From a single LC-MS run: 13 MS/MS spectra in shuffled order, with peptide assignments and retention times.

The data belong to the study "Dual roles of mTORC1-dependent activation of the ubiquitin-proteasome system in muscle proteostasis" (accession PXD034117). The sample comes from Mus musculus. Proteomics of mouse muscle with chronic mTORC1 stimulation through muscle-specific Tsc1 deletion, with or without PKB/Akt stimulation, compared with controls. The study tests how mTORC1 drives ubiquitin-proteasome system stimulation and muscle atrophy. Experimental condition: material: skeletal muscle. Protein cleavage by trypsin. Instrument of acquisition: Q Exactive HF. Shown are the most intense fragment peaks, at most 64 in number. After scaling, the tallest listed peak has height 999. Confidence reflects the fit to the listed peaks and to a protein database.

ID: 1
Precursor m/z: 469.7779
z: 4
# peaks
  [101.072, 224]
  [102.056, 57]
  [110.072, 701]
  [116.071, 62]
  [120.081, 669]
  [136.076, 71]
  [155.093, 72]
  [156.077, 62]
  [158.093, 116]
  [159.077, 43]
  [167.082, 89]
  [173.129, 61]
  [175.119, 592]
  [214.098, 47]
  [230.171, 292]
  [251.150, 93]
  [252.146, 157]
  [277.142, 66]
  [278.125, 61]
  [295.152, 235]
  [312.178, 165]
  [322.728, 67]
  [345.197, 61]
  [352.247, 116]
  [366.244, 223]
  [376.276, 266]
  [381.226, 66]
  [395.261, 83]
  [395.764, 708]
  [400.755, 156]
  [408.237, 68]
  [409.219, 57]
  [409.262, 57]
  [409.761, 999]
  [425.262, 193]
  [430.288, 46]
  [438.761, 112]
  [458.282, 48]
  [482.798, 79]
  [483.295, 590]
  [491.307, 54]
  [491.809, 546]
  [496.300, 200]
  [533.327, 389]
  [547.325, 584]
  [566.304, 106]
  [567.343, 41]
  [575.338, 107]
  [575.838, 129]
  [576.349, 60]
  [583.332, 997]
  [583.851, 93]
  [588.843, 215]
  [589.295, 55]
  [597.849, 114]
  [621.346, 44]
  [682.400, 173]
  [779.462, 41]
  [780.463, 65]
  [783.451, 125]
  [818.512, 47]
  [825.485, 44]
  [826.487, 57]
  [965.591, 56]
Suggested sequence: [TMT6plex]-K[TMT6plex]GSSFQTVSALHR
Certainty: 99%
Fragment annotation: 409.761 = b4^2, 583.332 = y5, 110.072 = immonium H, 120.081 = immonium F, 175.119 = y1, 483.295 = b5^2, 547.325 = b6^2, 230.171 = whole tag, 295.152 = y2-NH3, 101.072 = immonium Q, 366.244 = b3^2, 588.843 = b7-H2O^2, 496.300 = y4, 425.262 = y3, 682.400 = y6, 312.178 = y2, 400.755 = b4-H2O^2, 783.451 = y7, 158.093 = y1-NH3, 597.849 = b7^2, 566.304 = y5-NH3, 251.150 = LH internal, 408.237 = y3-NH3, 322.728 = b2^2, 409.219 = SALH internal, 965.591 = b5, 818.512 = b4, 159.077 = SA internal
Eluted at 32.9 min

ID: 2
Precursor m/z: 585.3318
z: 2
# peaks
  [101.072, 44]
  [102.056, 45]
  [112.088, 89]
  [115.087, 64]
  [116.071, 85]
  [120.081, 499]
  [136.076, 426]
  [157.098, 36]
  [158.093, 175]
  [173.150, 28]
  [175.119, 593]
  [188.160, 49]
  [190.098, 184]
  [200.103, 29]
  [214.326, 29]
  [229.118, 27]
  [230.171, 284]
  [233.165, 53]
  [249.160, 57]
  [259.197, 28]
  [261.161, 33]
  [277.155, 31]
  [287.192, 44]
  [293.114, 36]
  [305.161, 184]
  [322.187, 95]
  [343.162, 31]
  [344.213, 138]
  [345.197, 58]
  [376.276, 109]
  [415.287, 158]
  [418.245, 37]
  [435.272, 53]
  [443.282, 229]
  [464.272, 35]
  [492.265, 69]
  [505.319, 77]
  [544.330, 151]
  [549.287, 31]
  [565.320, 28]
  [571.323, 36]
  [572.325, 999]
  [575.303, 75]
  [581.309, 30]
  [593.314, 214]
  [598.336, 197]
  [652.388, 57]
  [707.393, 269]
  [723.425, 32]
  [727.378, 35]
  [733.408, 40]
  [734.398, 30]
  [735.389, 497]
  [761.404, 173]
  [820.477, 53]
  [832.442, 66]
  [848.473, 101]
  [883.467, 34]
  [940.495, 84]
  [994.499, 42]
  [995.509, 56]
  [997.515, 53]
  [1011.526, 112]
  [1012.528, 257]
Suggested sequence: [TMT6plex]-GGVEYLFR
Certainty: 99%
Fragment annotation: 572.325 = b4, 175.119 = y1, 120.081 = immonium F, 735.389 = b5, 136.076 = immonium Y, 230.171 = whole tag, 707.393 = a5, 443.282 = b3, 598.336 = y4, 305.161 = y2-NH3, 158.093 = y1-NH3, 415.287 = a3, 544.330 = a4, 344.213 = b2, 848.473 = b6, 322.187 = y2, 112.088 = immonium R-NH3, 249.160 = YL-CO internal, 820.477 = a6, 435.272 = y3, 233.165 = LF-CO internal, 102.056 = immonium E, 287.192 = b1, 418.245 = y3-NH3, 293.114 = EY internal, 157.098 = GV internal, 727.378 = y5, 883.467 = y7, 261.161 = LF internal, 277.155 = YL internal, 581.309 = y4-NH3, 259.197 = a1, 229.118 = VE internal
Eluted at 59.1 min

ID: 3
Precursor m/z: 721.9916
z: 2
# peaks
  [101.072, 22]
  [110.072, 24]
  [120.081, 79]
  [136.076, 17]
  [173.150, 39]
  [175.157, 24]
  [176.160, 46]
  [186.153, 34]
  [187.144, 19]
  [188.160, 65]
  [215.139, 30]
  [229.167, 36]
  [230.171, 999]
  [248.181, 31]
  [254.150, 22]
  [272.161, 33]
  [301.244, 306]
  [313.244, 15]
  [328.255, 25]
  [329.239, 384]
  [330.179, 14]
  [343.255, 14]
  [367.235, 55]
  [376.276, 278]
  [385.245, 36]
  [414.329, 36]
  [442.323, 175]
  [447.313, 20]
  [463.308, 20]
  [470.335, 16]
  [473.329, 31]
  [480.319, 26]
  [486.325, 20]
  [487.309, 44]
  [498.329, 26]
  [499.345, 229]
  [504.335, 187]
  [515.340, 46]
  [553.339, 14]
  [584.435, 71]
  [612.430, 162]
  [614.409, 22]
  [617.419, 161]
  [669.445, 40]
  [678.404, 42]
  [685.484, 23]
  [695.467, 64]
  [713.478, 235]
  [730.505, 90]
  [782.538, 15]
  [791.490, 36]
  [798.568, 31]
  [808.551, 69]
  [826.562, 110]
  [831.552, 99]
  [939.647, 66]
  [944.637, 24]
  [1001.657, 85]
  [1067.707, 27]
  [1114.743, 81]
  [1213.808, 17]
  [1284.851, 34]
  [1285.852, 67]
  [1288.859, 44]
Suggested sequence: [TMT6plex]-VLGLTLLQK[TMT6plex]
Certainty: 99%
Fragment annotation: 230.171 = whole tag, 329.239 = b1, 301.244 = a1, 376.276 = y1, 713.478 = b5, 499.345 = b3, 504.335 = y2, 442.323 = b2, 612.430 = b4, 617.419 = y3, 826.562 = b6, 831.552 = y5, 730.505 = y4, 1001.657 = y7, 1114.743 = y8, 584.435 = a4, 808.551 = b6-H2O, 939.647 = b7, 695.467 = b5-H2O, 487.309 = y2-NH3, 414.329 = a2, 385.245 = LGLT internal, 272.161 = GLT internal, 798.568 = a6, 215.139 = LT internal, 1067.707 = b8, 944.637 = y6, 685.484 = a5, 101.072 = immonium Q, 254.150 = GLT-H2O internal, 486.325 = y2-H2O, 187.144 = LT-CO internal
Eluted at 84.6 min

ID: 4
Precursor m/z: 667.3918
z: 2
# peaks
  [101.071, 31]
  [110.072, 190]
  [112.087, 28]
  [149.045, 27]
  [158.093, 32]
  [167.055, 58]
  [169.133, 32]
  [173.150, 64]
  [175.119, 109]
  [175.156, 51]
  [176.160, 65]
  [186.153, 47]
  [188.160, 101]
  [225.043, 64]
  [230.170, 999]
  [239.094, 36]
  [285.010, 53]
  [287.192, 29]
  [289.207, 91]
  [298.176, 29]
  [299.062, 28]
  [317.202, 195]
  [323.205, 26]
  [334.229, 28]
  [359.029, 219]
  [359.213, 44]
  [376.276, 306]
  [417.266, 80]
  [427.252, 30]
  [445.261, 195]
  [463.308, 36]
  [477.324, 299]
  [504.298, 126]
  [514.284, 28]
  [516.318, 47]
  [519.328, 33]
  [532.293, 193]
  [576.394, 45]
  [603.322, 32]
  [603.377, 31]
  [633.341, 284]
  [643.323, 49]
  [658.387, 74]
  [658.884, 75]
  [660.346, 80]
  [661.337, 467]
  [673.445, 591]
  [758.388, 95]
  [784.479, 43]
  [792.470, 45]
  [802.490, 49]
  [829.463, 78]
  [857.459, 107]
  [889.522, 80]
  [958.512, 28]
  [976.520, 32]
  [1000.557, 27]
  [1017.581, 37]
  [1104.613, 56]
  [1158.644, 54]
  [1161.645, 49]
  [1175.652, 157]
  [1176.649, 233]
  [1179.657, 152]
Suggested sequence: [TMT6plex]-SQSEPVTK[TMT6plex]
Certainty: 99%
Fragment annotation: 230.170 = whole tag, 673.445 = y4, 661.337 = b4, 376.276 = y1, 477.324 = y2, 633.341 = a4, 445.261 = b2, 317.202 = b1, 532.293 = b3, 504.298 = a3, 857.459 = b6, 758.388 = b5, 289.207 = a1, 417.266 = a2, 889.522 = y6, 829.463 = a6, 658.884 = parent-NH3^2, 658.387 = parent-H2O^2, 643.323 = b4-H2O, 802.490 = y5, 576.394 = y3, 784.479 = y5-H2O, 1017.581 = y7, 101.071 = immonium Q, 427.252 = b2-H2O, 298.176 = PVT internal, 514.284 = b3-H2O, 958.512 = b7, 1000.557 = y7-NH3
Eluted at 25.9 min

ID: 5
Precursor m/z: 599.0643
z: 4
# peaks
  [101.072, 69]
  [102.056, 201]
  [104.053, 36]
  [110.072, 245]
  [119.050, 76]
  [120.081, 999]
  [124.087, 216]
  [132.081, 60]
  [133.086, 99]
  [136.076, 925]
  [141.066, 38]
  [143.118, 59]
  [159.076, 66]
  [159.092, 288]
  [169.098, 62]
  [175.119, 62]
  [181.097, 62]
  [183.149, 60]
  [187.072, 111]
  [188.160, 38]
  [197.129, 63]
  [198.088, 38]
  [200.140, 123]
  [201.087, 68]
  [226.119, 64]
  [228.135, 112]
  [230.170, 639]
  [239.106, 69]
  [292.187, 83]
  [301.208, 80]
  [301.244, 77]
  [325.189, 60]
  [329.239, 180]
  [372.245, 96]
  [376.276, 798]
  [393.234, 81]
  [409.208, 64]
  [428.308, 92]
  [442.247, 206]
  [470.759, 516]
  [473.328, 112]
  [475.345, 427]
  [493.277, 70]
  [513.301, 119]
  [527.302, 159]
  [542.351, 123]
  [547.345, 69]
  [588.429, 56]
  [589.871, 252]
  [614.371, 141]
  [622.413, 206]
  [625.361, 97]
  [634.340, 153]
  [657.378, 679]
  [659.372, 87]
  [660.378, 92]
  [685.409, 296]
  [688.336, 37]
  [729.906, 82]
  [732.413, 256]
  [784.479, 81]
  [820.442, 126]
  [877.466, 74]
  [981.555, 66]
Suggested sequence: [TMT6plex]-VVNDYGEDSSYAELFVK[TMT6plex]
Certainty: 99%
Fragment annotation: 120.081 = immonium F, 136.076 = immonium Y, 376.276 = y1, 657.378 = b4, 230.170 = whole tag, 475.345 = y2, 622.413 = y3, 102.056 = immonium E, 329.239 = b1, 820.442 = b5, 542.351 = b3, 187.072 = GE internal, 428.308 = b2, 301.244 = a1, 877.466 = b6, 201.087 = AE internal, 159.076 = GE-CO internal
Eluted at 77.7 min

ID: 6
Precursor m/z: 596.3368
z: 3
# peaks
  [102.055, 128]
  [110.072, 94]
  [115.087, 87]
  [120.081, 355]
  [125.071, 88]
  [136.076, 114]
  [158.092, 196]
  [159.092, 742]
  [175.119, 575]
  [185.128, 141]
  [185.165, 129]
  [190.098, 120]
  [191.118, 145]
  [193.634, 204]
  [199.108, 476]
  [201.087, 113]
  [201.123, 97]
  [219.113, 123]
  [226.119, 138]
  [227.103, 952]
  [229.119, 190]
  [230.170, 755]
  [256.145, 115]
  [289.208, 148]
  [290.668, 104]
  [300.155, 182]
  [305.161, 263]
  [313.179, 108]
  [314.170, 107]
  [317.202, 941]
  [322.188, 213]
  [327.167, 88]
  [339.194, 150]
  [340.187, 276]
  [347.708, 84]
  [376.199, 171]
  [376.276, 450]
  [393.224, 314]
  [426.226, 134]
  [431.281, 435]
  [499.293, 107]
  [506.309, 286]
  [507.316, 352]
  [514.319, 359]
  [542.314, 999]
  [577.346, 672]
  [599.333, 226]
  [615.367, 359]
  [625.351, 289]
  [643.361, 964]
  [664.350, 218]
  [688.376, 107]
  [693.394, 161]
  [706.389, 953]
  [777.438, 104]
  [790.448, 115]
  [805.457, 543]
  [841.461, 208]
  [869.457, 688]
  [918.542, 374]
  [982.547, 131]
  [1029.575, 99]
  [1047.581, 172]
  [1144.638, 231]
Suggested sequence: [TMT6plex]-SPQTPELVEALAFR
Certainty: 99%
Fragment annotation: 542.314 = b3, 643.361 = b4, 706.389 = y6, 227.103 = PE internal, 317.202 = b1, 230.170 = whole tag, 869.457 = b6, 577.346 = y5, 175.119 = y1, 805.457 = y7, 199.108 = TP internal, 918.542 = y8, 514.319 = a3, 615.367 = a4, 120.081 = immonium F, 393.224 = y3, 625.351 = b4-H2O, 506.309 = y4, 340.187 = PEL internal, 305.161 = y2-NH3, 1144.638 = y10, 322.188 = y2, 841.461 = a6, 158.092 = y1-NH3, 229.119 = VE internal, 300.155 = VEA internal, 1047.581 = y9, 376.199 = y3-NH3, 289.208 = a1, 191.118 = AF-CO internal, 185.128 = AL internal, 226.119 = PQ internal, 982.547 = b7, 102.055 = immonium E, 219.113 = AF internal, 201.087 = EA internal, 314.170 = EAL internal, 688.376 = y6-H2O, 1029.575 = y9-H2O, 201.123 = VE-CO internal, 327.167 = PQT internal
Eluted at 80.3 min

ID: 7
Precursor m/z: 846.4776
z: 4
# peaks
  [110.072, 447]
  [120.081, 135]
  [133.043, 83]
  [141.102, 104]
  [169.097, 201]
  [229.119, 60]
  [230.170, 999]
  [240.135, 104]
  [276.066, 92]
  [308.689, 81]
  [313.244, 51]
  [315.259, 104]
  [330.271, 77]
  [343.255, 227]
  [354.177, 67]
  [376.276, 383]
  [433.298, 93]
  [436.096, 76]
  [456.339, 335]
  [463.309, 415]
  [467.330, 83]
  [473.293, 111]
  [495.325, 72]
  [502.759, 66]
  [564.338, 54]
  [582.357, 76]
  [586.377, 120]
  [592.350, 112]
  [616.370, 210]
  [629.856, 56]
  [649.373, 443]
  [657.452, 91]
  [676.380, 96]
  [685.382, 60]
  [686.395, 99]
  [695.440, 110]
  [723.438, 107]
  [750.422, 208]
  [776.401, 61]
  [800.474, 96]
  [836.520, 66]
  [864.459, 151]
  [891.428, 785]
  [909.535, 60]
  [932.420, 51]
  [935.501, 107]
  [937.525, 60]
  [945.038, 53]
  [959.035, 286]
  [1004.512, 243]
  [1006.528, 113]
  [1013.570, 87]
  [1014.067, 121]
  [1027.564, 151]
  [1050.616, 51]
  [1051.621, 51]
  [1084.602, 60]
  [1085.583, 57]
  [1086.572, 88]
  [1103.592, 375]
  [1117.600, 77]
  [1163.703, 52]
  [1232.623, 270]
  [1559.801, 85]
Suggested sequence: [TMT6plex]-LIC[Carbamidomethyl]C[Carbamidomethyl]DILDVLDK[TMT6plex]HLIPAANTGESK[TMT6plex]
Certainty: 99%
Fragment annotation: 230.170 = whole tag, 891.428 = b5, 110.072 = immonium H, 649.373 = y4, 463.309 = y2, 376.276 = y1, 1103.592 = y9, 456.339 = b2, 959.035 = b12^2, 1232.623 = b8, 1004.512 = b6, 343.255 = b1, 616.370 = b3, 750.422 = y5, 169.097 = PA internal, 1027.564 = b13^2, 864.459 = y6, 586.377 = LDK[TMT6plex] internal, 1006.528 = y8, 592.350 = y3, 473.293 = DK[TMT6plex] internal, 935.501 = y7, 723.438 = LDK[TMT6plex]H internal, 240.135 = PAA internal, 315.259 = a1, 141.102 = PA-CO internal, 276.066 = C[Carbamidomethyl]D internal, 1086.572 = y9-NH3, 1559.801 = b11, 467.330 = K[TMT6plex]H-CO internal, 133.043 = immonium C(cam), 1117.600 = b7, 436.096 = C[Carbamidomethyl]C[Carbamidomethyl]D internal, 495.325 = K[TMT6plex]H internal, 354.177 = PAAN internal, 776.401 = b4, 685.382 = b13^3, 229.119 = DI internal, 1085.583 = y9-H2O
Eluted at 90.3 min

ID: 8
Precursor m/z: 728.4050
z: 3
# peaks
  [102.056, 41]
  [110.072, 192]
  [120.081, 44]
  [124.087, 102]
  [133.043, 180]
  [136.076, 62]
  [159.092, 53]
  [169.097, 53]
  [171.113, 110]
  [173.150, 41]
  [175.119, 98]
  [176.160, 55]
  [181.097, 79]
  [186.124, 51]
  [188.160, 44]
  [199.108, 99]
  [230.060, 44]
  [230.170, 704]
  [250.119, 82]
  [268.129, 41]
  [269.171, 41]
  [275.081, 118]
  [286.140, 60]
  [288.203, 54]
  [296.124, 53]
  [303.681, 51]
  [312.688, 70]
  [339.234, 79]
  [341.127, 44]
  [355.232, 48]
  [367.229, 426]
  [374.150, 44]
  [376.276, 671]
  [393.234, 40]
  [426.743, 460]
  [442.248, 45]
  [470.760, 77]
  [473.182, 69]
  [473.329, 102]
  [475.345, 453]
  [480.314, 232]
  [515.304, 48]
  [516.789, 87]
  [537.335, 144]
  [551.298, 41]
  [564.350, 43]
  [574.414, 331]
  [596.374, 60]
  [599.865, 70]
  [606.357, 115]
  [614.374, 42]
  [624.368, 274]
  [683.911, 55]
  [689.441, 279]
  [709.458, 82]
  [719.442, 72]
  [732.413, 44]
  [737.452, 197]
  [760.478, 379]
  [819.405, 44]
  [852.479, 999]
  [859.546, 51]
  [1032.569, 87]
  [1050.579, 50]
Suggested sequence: [TMT6plex]-HIGSIDPTC[Carbamidomethyl]NVADVVK[TMT6plex]
Certainty: 99%
Fragment annotation: 852.479 = b6, 230.170 = whole tag, 376.276 = y1, 426.743 = b6^2, 475.345 = y2, 367.229 = b1, 760.478 = y5, 574.414 = y3, 689.441 = y4, 624.368 = b4, 480.314 = b2, 737.452 = b5, 110.072 = immonium H, 133.043 = immonium C(cam), 537.335 = b3, 275.081 = C[Carbamidomethyl]N internal, 606.357 = b4-H2O, 171.113 = IG internal, 199.108 = PT internal, 1032.569 = b8-H2O, 516.789 = b8-H2O^2, 709.458 = a5, 339.234 = a1, 181.097 = PT-H2O internal, 719.442 = b5-H2O, 312.688 = b4^2, 473.182 = PTC[Carbamidomethyl]N internal, 596.374 = a4, 286.140 = VAD internal, 303.681 = b4-H2O^2, 859.546 = y6, 1050.579 = b8, 374.150 = C[Carbamidomethyl]NV internal, 269.171 = b3^2
Eluted at 56.4 min

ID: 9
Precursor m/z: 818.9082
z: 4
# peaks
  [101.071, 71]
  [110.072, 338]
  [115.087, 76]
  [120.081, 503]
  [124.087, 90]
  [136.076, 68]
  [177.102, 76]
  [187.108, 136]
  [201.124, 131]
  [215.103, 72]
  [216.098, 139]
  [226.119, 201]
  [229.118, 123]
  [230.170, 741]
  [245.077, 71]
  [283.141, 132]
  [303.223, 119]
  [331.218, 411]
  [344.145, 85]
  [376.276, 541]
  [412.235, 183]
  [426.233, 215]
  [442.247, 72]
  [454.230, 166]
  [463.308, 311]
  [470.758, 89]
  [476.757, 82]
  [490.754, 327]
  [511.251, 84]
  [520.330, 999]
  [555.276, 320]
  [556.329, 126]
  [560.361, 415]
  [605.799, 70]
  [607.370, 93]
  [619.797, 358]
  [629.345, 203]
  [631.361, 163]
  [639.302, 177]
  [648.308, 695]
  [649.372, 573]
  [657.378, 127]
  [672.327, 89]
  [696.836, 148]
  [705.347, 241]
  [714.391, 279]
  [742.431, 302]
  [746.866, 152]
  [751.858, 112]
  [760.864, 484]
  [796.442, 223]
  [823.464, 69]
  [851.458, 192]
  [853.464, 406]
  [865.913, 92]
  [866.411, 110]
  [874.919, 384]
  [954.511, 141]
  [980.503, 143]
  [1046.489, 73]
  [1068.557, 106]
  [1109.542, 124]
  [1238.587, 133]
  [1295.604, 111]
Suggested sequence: [TMT6plex]-TPGATGHEEEGPQLDVEDLNTGFEGSK[TMT6plex]
Certainty: 99%
Fragment annotation: 520.330 = y3, 230.170 = whole tag, 648.308 = b11^2, 649.372 = y4, 376.276 = y1, 120.081 = immonium F, 760.864 = b13^2, 331.218 = b1, 853.464 = y6, 874.919 = b15^2, 619.797 = b10^2, 110.072 = immonium H, 490.754 = b8^2, 555.276 = b9^2, 463.308 = y2, 796.442 = y5, 426.233 = b7^2, 226.119 = PQ internal, 851.458 = b7, 639.302 = b11-H2O^2, 454.230 = PQLD internal, 631.361 = y4-H2O, 696.836 = b12^2, 980.503 = b8, 954.511 = y7, 216.098 = NT internal, 187.108 = DV-CO internal, 1238.587 = b10, 283.141 = GPQ internal, 201.124 = LD-CO internal, 657.378 = b5, 556.329 = b4, 1109.542 = b9, 229.118 = LD internal, 303.223 = a1, 751.858 = b13-H2O^2, 1295.604 = b11, 866.411 = b15-NH3^2, 1068.557 = y8, 865.913 = b15-H2O^2, 344.145 = DVE internal, 1046.489 = b18^2, 215.103 = DV internal, 101.071 = immonium Q, 245.077 = ED internal, 823.464 = a7
Eluted at 60.7 min

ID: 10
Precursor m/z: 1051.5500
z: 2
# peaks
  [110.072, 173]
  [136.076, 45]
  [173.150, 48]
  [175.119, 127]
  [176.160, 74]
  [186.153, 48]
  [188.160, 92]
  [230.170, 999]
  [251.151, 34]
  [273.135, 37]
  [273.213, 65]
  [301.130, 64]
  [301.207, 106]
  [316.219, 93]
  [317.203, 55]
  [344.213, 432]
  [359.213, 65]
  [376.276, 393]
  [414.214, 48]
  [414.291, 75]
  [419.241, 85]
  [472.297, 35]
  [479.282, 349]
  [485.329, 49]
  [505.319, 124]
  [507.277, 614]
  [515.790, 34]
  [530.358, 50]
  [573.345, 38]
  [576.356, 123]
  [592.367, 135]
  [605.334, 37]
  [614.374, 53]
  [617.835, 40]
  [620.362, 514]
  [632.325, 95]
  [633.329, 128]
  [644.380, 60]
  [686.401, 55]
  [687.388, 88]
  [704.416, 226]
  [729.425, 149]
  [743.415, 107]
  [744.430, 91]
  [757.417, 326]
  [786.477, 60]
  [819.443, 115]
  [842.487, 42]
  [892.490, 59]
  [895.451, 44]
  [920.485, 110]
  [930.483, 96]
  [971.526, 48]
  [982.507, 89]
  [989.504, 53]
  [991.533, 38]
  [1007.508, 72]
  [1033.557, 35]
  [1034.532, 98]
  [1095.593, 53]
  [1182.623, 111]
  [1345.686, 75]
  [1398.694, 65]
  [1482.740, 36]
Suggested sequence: [TMT6plex]-NYLHYSLYDQAEK[TMT6plex]
Certainty: 90%
Fragment annotation: 230.170 = whole tag, 507.277 = b2, 620.362 = b3, 344.213 = b1, 376.276 = y1, 479.282 = a2, 757.417 = b4, 704.416 = y4, 110.072 = immonium H, 729.425 = a4, 592.367 = a3, 633.329 = b8-H2O^2, 505.319 = y2, 576.356 = y3, 819.443 = y5, 1182.623 = y8, 920.485 = b5, 316.219 = a1, 982.507 = y6, 687.388 = y4-NH3, 1345.686 = y9, 1007.508 = b6, 1398.694 = b9, 301.130 = HY internal, 892.490 = a5, 686.401 = y4-H2O, 989.504 = b6-H2O, 1095.593 = y7, 414.214 = YLH internal, 136.076 = immonium Y, 273.135 = HY-CO internal, 1482.740 = y10, 251.151 = LH internal
Eluted at 48.0 min

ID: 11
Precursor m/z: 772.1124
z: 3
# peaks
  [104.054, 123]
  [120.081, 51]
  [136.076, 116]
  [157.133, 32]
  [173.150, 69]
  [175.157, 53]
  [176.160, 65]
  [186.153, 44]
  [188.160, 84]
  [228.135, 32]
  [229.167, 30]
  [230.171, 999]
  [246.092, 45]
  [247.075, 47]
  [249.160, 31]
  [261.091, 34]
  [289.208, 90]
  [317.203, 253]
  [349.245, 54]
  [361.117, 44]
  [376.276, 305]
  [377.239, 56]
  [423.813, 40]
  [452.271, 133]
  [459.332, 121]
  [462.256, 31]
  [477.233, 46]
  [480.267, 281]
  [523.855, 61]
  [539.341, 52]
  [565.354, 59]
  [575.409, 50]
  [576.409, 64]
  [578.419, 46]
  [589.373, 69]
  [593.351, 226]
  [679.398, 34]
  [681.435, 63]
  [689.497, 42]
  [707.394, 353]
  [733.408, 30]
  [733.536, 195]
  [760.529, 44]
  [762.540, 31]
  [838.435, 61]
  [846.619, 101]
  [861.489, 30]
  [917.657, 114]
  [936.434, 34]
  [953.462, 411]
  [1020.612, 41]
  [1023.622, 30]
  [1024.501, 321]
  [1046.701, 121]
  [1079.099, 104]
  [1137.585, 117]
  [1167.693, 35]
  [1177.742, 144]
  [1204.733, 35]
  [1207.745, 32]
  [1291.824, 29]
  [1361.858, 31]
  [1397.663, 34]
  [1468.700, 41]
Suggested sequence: [TMT6plex]-SYLNMDAIMEAIK[TMT6plex]K[TMT6plex]
Certainty: 99%
Fragment annotation: 230.171 = whole tag, 953.462 = b6, 707.394 = b4, 1024.501 = b7, 376.276 = y1, 480.267 = b2, 317.203 = b1, 593.351 = b3, 733.536 = y2, 1177.742 = y6, 452.271 = a2, 104.054 = immonium M, 459.332 = y4^2, 1046.701 = y5, 1137.585 = b8, 136.076 = immonium Y, 917.657 = y4, 846.619 = y3, 289.208 = a1, 589.373 = y6^2, 681.435 = y8^2, 523.855 = y5^2, 838.435 = b5, 565.354 = a3, 247.075 = MD internal, 246.092 = NM internal, 361.117 = NMD internal, 1468.700 = b11, 423.813 = y3^2, 679.398 = a4, 1397.663 = b10, 936.434 = b6-NH3, 261.091 = ME internal, 228.135 = LN internal, 1361.858 = y8, 462.256 = b2-H2O, 861.489 = y11^2
Eluted at 89.0 min

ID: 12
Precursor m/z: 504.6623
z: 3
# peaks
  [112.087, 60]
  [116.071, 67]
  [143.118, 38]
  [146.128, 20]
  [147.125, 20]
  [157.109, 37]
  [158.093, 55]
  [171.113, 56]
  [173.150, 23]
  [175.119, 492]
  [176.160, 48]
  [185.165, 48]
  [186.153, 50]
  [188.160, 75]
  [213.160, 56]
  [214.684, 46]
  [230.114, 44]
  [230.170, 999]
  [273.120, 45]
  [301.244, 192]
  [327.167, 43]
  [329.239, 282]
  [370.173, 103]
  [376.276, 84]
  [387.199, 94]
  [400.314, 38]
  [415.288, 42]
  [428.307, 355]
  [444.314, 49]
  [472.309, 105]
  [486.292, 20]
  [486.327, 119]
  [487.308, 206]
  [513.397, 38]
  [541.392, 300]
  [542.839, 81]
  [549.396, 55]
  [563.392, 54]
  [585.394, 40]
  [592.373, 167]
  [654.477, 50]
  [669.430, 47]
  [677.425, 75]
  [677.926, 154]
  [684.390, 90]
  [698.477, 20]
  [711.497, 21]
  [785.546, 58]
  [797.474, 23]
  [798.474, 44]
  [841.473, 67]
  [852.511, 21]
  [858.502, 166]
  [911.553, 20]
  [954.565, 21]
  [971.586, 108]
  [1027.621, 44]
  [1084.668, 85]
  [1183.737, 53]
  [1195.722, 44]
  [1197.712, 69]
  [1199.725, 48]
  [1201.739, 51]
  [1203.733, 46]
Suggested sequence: [TMT6plex]-VVLIGGK[TMT6plex]PDR
Certainty: 99%
Fragment annotation: 230.170 = whole tag, 175.119 = y1, 428.307 = b2, 541.392 = b3, 329.239 = b1, 301.244 = a1, 592.373 = y9^2, 858.502 = y6, 971.586 = y7, 472.309 = GGK[TMT6plex] internal, 370.173 = y3-NH3, 387.199 = y3, 1084.668 = y8, 542.839 = y8^2, 841.473 = y6-NH3, 112.087 = immonium R-NH3, 213.160 = VL internal, 171.113 = IG internal, 158.093 = y1-NH3, 563.392 = b7^2, 1183.737 = y9, 654.477 = b4, 185.165 = VL-CO internal, 669.430 = b9^2, 273.120 = y2-NH3, 415.288 = GK[TMT6plex] internal, 585.394 = IGGK[TMT6plex] internal, 143.118 = IG-CO internal, 400.314 = a2, 513.397 = a3, 157.109 = y1-H2O, 711.497 = b5, 954.565 = y7-NH3, 486.292 = y7^2
Eluted at 44.9 min

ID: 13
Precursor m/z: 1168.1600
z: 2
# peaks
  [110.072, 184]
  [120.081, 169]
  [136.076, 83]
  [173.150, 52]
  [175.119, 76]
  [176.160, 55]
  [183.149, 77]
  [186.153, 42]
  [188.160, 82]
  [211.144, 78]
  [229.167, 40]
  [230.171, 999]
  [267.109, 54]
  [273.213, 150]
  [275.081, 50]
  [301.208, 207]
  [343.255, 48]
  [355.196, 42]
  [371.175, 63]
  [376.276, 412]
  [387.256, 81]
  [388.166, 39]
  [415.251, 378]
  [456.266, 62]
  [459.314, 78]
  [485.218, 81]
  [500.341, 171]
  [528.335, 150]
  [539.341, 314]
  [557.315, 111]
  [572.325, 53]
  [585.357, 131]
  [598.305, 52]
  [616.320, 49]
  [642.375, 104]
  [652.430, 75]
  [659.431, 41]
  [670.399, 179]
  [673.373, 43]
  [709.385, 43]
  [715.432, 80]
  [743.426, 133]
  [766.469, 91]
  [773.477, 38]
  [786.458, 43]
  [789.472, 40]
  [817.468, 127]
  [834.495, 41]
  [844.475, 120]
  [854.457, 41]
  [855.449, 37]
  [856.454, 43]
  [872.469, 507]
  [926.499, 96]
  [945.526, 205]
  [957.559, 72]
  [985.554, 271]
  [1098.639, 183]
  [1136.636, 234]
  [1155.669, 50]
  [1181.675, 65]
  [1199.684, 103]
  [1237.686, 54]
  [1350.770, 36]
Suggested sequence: [TMT6plex]-ANLGGTEILTPLC[Carbamidomethyl]NIYK[TMT6plex]
Certainty: 99%
Fragment annotation: 230.171 = whole tag, 872.469 = b7, 376.276 = y1, 415.251 = b2, 539.341 = y2, 985.554 = b8, 1136.636 = y7, 301.208 = b1, 1098.639 = b9, 500.341 = a3, 273.213 = a1, 528.335 = b3, 743.426 = b6, 585.357 = b4, 844.475 = a7, 642.375 = b5, 1199.684 = b10, 926.499 = y5, 766.469 = y4, 136.076 = immonium Y, 387.256 = a2, 485.218 = PLC[Carbamidomethyl]N internal, 715.432 = a6, 211.144 = PL internal, 183.149 = PL-CO internal, 652.430 = y3, 957.559 = a8, 1181.675 = b10-H2O, 371.175 = PLC[Carbamidomethyl] internal, 1237.686 = y8, 598.305 = PLC[Carbamidomethyl]NI internal, 275.081 = C[Carbamidomethyl]N internal, 854.457 = b7-H2O, 388.166 = LC[Carbamidomethyl]N internal, 855.449 = b7-NH3, 1350.770 = y9
Eluted at 80.4 min